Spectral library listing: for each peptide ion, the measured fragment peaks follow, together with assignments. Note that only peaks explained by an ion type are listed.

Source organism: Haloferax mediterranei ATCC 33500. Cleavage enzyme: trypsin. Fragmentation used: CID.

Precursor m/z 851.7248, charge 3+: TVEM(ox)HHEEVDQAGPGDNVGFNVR
120.08 28 F immonium
173.13 21 a2
201.12 21 b2
505.20 21 b8++
537.77 100 y10++
566.28 56 y11++
592.32 30 y5
612.25 25 b10++
676.29 55 b11++
691.39 18 y6
711.80 50 b12++
731.31 14 b13-H2O++
740.31 85 b13++
805.44 26 y7
846.04 58 prec-NH3+++
977.48 17 y9
1074.54 44 y10
1108.47 16 b9
1131.55 36 y11
Probability correct: 98%

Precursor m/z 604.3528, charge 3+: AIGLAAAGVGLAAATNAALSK
72.08 22 V immonium
86.10 100 L/I immonium
157.13 31 a2
173.09 6 internal-AT
185.13 35 b2
234.15 14 y2
242.15 23 b3
299.17 7 internal-AAGV
355.23 12 b4
358.17 6 internal-AATN
379.21 10 y8-H2O++
489.30 7 y5
704.38 14 y7
775.43 15 y8
781.46 11 b10
805.44 6 y19-NH3++
846.47 18 y9
847.47 19 y9 isotope
894.55 8 b11
917.51 19 y10
Probability correct: 99%